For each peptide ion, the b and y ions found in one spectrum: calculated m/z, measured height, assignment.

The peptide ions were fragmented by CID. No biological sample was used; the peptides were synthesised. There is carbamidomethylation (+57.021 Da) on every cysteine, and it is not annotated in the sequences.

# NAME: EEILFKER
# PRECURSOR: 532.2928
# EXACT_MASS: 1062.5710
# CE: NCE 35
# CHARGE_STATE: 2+
m/z	Abund (%)	Ion
175.119	12.0	y1
259.092	30.0	b2
290.166	3.0	y4 2+
304.162	20.0	y2
346.708	13.0	y5 2+
372.177	22.0	b3
403.250	74.0	y6 2+
432.257	53.0	y3
445.237	3.0	b7 2+
467.771	44.0	y7 2+
485.261	8.0	b4
579.325	100.0	y4
632.329	6.0	b5
692.409	74.0	y5
760.424	2.0	b6
805.493	28.0	y6
889.467	8.0	b7

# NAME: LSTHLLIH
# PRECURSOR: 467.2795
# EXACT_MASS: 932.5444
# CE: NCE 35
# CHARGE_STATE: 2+
m/z	Abund (%)	Ion
156.077	98.0	y1
201.123	10.0	b2
248.168	2.0	y4 2+
269.161	20.0	y2
276.661	4.0	b5 2+
302.171	6.0	b3
316.698	33.0	y5 2+
333.203	2.0	b6 2+
367.221	100.0	y6 2+
382.245	32.0	y3
389.745	2.0	b7 2+
410.737	84.0	y7 2+
439.230	47.0	b4
495.329	34.0	y4
552.314	23.0	b5
632.388	36.0	y5
665.398	30.0	b6
733.436	29.0	y6
778.482	78.0	b7
820.468	8.0	y7

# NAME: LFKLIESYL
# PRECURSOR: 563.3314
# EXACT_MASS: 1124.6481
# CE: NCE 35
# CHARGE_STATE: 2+
m/z	Abund (%)	Ion
261.160	10.0	b2
295.165	20.0	y2
382.197	22.0	y3
389.255	10.0	b3
416.252	6.0	b7 2+
433.255	3.0	y7 2+
497.784	44.0	b8 2+
502.339	17.0	b4
506.789	3.0	y8 2+
511.240	80.0	y4
615.423	100.0	b5
624.324	8.0	y5
737.408	24.0	y6
744.465	53.0	b6
831.497	20.0	b7
865.503	52.0	y7
994.561	40.0	b8
1012.571	5.0	y8

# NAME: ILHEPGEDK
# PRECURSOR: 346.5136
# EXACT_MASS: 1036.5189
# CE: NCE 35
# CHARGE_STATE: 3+
m/z	Abund (%)	Ion
147.113	2.0	y1
182.621	1.0	b3 2+
227.175	2.0	b2
247.142	8.0	b4 2+
262.140	9.0	y2
273.132	19.0	y5 2+
295.668	2.0	b5 2+
324.179	3.0	b6 2+
337.653	2.0	y6 2+
364.234	6.0	b3
388.701	6.0	b7 2+
391.182	2.0	y3
406.183	14.0	y7 2+
446.214	5.0	b8 2+
448.204	5.0	y4
462.725	100.0	y8 2+
493.277	6.0	b4
545.257	9.0	y5
674.299	3.0	y6

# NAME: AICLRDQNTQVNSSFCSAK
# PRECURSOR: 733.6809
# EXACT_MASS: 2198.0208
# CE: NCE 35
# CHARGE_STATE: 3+
m/z	Abund (%)	Ion
305.182	4.0	y3
345.159	4.0	b3
429.219	2.0	b7 2+
450.698	3.0	y8 2+
458.243	2.0	b4
465.213	8.0	y4
486.240	5.0	b8 2+
500.232	12.0	y9 2+
536.764	18.0	b9 2+
564.261	7.0	y10 2+
600.793	58.0	b10 2+
612.281	15.0	y5
614.344	21.0	b5
650.327	92.0	b11 2+
671.806	15.0	y12 2+
699.313	40.0	y6
707.349	31.0	b12 2+
729.371	1.0	b6
750.865	17.0	b13 2+
786.345	35.0	y7
793.349	5.0	y14 2+
794.381	10.0	b14 2+
857.430	10.0	b7
867.915	3.0	b15 2+
871.400	13.0	y15 2+
900.388	100.0	y8
927.942	20.0	y16 2+
947.930	11.0	b16 2+
971.473	13.0	b8
991.446	6.0	b17 2+
999.456	73.0	y9
1007.957	57.0	y17 2+
1026.965	9.0	b18 2+
1072.520	8.0	b9
1127.515	12.0	y10
1200.579	9.0	b10
1228.563	3.0	y11
1299.647	3.0	b11

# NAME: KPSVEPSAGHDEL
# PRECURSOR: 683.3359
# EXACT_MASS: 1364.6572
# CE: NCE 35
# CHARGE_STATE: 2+
m/z	Abund (%)	Ion
226.155	10.0	b2
313.187	1.0	b3
376.171	1.0	y3
412.255	8.0	b4
413.190	8.0	y8 2+
495.754	13.0	b10 2+
513.230	10.0	y4
527.246	4.0	y10 2+
541.298	31.0	b5
553.267	72.0	b11 2+
570.252	13.0	y5
617.789	100.0	b12 2+
619.288	25.0	y12 2+
638.351	9.0	b6
641.289	6.0	y6
725.383	6.0	b7
728.321	3.0	y7
796.420	12.0	b8
825.374	63.0	y8
853.441	9.0	b9
954.416	10.0	y9
990.500	9.0	b10
1053.485	6.0	y10
1105.527	4.0	b11
1140.517	16.0	y11
1237.570	13.0	y12

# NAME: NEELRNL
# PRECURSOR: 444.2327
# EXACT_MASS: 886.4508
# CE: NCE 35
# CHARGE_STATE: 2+
m/z	Abund (%)	Ion
132.102	2.0	y1
244.093	49.0	b2
246.145	6.0	y2
373.135	30.0	b3
378.685	26.0	b6 2+
387.211	23.0	y6 2+
402.246	29.0	y3
486.219	13.0	b4
515.330	44.0	y4
642.321	11.0	b5
644.373	100.0	y5
756.363	7.0	b6
773.415	3.0	y6

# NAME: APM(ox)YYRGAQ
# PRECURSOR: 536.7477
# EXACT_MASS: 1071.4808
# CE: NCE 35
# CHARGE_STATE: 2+
m/z	Abund (%)	Ion
169.097	2.0	b2
297.653	1.0	y5 2+
316.133	4.0	b3
399.684	12.0	b6 2+
428.195	8.0	b7 2+
431.236	9.0	y4
452.703	27.0	y7 2+
463.713	10.0	b8 2+
479.196	18.0	b4
501.229	100.0	y8 2+
594.299	16.0	y5
642.259	5.0	b5
757.363	32.0	y6
798.360	10.0	b6
855.382	8.0	b7
904.398	16.0	y7
926.419	15.0	b8

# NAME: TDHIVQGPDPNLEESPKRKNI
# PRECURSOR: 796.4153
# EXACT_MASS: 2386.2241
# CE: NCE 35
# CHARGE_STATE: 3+
m/z	Abund (%)	Ion
354.141	9.0	b3
421.764	3.0	y7 2+
467.225	14.0	b4
486.285	2.0	y8 2+
530.341	1.0	y4
550.807	2.0	y9 2+
566.293	14.0	b5
694.352	17.0	b6
708.841	2.0	b13 2+
712.896	100.0	y12 2+
751.373	10.0	b7
755.489	4.0	y6
770.410	2.0	y13 2+
818.936	10.0	y14 2+
842.521	2.0	y7
847.447	67.0	y15 2+
848.426	18.0	b8
911.476	18.0	y16 2+
961.010	74.0	y17 2+
963.453	14.0	b9
971.563	2.0	y8
1017.553	18.0	y18 2+
1100.606	1.0	y9
1424.786	7.0	y12

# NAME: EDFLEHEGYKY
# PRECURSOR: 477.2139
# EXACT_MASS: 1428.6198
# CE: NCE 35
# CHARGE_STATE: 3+
m/z	Abund (%)	Ion
182.081	5.0	y1
245.077	6.0	b2
386.169	3.0	b6 2+
398.685	23.0	y6 2+
463.206	100.0	y7 2+
519.748	56.0	y8 2+
530.261	1.0	y4
593.282	13.0	y9 2+
624.780	6.0	b10 2+
650.796	6.0	y10 2+
771.331	3.0	b6

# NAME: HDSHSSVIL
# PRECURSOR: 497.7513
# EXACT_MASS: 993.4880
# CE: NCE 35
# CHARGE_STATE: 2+
m/z	Abund (%)	Ion
245.186	10.0	y2
326.128	5.0	b6 2+
375.662	53.0	b7 2+
432.204	100.0	b8 2+
477.184	2.0	b4
564.216	1.0	b5
651.248	2.0	b6
750.317	28.0	b7
863.401	3.0	b8

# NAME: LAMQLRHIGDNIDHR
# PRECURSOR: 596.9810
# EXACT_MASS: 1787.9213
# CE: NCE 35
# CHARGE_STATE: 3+
m/z	Abund (%)	Ion
175.119	2.0	y1
312.178	33.0	y2
413.694	1.0	y7 2+
425.739	5.0	b7 2+
427.205	2.0	y3
470.236	5.0	y8 2+
482.281	7.0	b8 2+
510.792	5.0	b9 2+
538.765	2.0	y9 2+
540.289	3.0	y4
557.312	1.0	b5
568.306	24.0	b10 2+
616.816	4.0	y10 2+
625.327	4.0	b11 2+
654.332	5.0	y5
673.358	3.0	y11 2+
681.869	3.0	b12 2+
713.413	2.0	b6
737.387	6.0	y12 2+
739.383	100.0	b13 2+
769.359	2.0	y6
802.907	14.0	y13 2+
807.912	5.0	b14 2+
826.380	9.0	y7
838.426	4.0	y14 2+
850.472	8.0	b7
963.556	2.0	b8